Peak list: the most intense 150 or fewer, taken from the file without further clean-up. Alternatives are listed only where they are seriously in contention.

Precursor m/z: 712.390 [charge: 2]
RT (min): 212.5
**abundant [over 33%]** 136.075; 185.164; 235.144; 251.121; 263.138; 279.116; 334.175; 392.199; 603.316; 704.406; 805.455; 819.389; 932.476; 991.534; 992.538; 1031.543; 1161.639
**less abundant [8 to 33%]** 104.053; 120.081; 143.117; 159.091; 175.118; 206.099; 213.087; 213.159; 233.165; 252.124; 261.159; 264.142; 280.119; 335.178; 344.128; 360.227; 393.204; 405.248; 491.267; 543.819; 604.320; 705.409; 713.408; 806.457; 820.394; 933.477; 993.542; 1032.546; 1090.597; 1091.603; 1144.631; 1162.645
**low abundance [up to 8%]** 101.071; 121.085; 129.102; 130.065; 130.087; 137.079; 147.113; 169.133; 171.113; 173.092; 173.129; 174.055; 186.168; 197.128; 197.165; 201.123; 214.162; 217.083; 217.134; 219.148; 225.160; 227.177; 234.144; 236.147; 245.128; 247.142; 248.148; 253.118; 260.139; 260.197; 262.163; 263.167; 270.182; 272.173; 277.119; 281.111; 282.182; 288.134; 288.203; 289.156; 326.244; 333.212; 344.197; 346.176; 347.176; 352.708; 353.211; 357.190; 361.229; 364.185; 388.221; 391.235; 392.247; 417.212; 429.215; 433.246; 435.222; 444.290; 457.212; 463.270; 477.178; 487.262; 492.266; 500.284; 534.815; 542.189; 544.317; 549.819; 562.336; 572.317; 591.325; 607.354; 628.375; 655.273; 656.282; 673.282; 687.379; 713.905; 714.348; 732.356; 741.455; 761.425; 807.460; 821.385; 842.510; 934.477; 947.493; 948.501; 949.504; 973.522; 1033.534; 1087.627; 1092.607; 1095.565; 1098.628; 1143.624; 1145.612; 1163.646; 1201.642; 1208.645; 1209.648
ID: YVAVWTPYGVLR (firm)
PTMs: none; Formula: C70H102N16O16; Explained intensity: 48%
Explained peaks:
136.075: imm. Y
137.079: imm. Y 13C
143.117: internal-VA-CO
159.091: imm. W
171.113: internal-VA
175.118: y1+
185.164: internal-VL-CO
186.168: internal-VL-CO 13C
213.159: internal-VL
214.162: internal-VL 13C
235.144: a2+
236.147: a2+ 13C
245.128: b2-H2O+
260.139: internal-WT-CO
263.138: b2+
264.142: b2+ 13C
270.182: internal-VAV
288.134: internal-WT
288.203: y2+
334.175: b3+
335.178: b3+ 13C
344.197: y6-NH3++
352.708: y6++
357.190: internal-AVW
405.248: a4+
417.212: internal-PYGV
433.246: b4+
444.290: y4+
487.262: y8-H2O++
572.317: y10-H2O++
607.354: y5+
687.379: y6-NH3+
704.406: y6+
705.409: y6+ 13C
805.455: y7+
806.457: y7+ 13C
807.460: y7+ 13C2
973.522: y8-H2O+
991.534: y8+
992.538: y8+ 13C
993.542: y8+ 13C2
1090.597: y9+
1091.603: y9+ 13C
1092.607: y9+ 13C2
1143.624: y10-H2O+
1161.639: y10+
1162.645: y10+ 13C
1163.646: y10+ 13C2

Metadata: Sample species: Homo sapiens. For these spectra the fragmentation method was HCD.